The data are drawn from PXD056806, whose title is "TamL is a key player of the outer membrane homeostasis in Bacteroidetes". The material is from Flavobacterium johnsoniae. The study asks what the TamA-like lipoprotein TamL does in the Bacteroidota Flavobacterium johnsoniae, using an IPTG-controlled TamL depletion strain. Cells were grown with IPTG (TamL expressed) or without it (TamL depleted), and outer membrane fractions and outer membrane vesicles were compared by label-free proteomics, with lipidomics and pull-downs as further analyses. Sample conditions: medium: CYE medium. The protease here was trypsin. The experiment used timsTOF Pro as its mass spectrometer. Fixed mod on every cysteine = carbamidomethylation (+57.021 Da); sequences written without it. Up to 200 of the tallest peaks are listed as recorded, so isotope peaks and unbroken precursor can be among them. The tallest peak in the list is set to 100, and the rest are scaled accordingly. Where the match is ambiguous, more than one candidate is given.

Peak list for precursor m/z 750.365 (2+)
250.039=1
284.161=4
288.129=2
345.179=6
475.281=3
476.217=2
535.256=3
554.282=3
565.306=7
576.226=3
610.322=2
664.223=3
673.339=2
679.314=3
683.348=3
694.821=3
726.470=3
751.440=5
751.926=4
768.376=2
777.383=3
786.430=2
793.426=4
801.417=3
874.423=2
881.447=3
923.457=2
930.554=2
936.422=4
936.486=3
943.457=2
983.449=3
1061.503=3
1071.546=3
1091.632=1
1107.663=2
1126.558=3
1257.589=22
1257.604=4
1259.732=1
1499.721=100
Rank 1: IEMGFEIDRFDK
Confidence: 0.90
Lower-ranked matches: -
Formula: C67H102N16O21S; Monoisotopic mass: 1498.7126 Da; Bond coverage: 4 of 11; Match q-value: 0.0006; Protein match: Phosphate-selective porin O and P (SAMN05444388_10386, A0A1M5KI88); Taxon: Flavobacterium johnsoniae; Observed mass: 1498.715 Da; Order not shown by the fragments: I1-E2, G4-E6, I7-D8, R9-K12
Fragment assignments: 565.31 y4, 793.43 y6, 1126.56 y9, 1257.59 y10, 1499.72 p